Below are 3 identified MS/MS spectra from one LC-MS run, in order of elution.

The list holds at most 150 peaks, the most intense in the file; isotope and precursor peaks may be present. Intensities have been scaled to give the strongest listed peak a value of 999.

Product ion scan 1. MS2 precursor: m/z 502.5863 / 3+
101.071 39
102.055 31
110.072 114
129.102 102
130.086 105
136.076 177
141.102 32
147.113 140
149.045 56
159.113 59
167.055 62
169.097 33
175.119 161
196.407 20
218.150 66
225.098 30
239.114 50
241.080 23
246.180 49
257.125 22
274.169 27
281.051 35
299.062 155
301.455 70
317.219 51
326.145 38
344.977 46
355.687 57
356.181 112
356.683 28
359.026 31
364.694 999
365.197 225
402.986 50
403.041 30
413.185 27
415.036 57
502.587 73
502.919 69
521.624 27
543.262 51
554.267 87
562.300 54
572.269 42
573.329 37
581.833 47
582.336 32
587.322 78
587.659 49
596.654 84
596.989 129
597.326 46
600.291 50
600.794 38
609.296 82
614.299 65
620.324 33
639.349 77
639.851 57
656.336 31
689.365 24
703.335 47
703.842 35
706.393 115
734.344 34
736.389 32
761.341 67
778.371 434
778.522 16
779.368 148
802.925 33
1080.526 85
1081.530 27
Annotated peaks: 101.07 Q immonium, 102.06 E immonium, 110.07 H immonium, 129.10 y1-H2O, 130.09 y1-NH3, 136.08 Y immonium, 147.11 y1, 159.11 y3^2+, 169.10 b2-H2O, 246.18 y2, 317.22 y3, 326.15 int STH, 573.33 y5, 600.29 y10-H2O^2+, 600.79 y10-H2O^2+ 13C, 609.30 y10^2+, 703.34 y12^2+, 703.84 y12^2+ 13C, 736.39 y6, 1080.53 y9, 1081.53 y9 13C
Peptide matches:
#1 VSTHSQEYQQAVK as its M+1 isotope (confidence 99%)
Molecular formula: C64H101N19O23
Share of listed intensity explained: 23%
Backbone bonds with an ion: 8 of 12
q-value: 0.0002

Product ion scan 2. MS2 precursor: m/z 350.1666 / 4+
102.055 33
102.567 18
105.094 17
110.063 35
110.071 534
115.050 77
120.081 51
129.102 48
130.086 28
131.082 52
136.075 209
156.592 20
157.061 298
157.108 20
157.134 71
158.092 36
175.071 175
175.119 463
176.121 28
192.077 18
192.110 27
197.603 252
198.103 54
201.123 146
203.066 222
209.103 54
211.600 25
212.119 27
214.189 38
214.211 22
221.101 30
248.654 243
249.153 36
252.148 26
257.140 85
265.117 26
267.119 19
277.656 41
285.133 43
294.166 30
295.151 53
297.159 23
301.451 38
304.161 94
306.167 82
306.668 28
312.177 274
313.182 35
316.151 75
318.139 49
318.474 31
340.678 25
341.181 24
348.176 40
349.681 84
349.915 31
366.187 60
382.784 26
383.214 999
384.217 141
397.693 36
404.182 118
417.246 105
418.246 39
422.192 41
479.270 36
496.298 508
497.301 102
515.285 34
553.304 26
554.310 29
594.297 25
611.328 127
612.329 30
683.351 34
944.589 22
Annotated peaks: 102.06 E immonium, 110.07 H immonium, 120.08 F immonium, 136.08 Y immonium, 157.11 y1-H2O, 158.09 y1-NH3, 175.12 y1, 176.12 y1 13C, 211.60 b3^2+, 257.14 a2, 267.12 b2-H2O, 277.66 y4^2+, 285.13 b2, 304.16 y2, 349.92 precursor^4+, 397.69 y6-H2O^2+, 404.18 b3-H2O, 417.25 y3, 418.25 y3 13C, 422.19 b3, 554.31 y4, 683.35 y5
Peptide matches:
#1 HFHYEEHLER as its M+1 isotope (confidence 99%)
Molecular formula: C63H85N19O18
Share of listed intensity explained: 29%
Backbone bonds with an ion: 7 of 9
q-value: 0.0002

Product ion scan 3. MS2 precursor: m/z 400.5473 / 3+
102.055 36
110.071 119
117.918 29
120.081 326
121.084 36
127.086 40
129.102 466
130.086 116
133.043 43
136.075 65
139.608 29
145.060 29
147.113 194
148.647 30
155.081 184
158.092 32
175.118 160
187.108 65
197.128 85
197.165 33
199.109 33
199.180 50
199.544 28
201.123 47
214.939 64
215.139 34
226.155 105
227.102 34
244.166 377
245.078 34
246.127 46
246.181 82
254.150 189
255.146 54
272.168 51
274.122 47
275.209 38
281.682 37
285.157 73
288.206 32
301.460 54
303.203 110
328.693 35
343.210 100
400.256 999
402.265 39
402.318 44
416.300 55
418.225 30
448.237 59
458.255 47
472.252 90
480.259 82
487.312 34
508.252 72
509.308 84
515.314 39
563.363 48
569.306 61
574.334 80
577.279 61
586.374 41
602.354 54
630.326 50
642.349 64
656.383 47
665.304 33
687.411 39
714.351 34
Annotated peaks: 102.06 E immonium, 133.04 C(cam) immonium, 158.09 y1-NH3, 175.12 y1, 255.15 y2-NH3, 272.17 y2, 285.16 y5^2+, 343.21 y3, 472.25 y4, 569.31 y5, 630.33 b5
Peptide matches:
#1 KIC[Carbamidomethyl]LDPEAPR as its M+1 isotope (confidence 90%)
Molecular formula: C51H87N15O16S
Share of listed intensity explained: 12%
Backbone bonds with an ion: 5 of 9
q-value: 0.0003

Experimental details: The sample was obtained from Sus scrofa domesticus. Proteins were digested with trypsin. Fragment spectra were generated by HCD and measured on Q Exactive HF.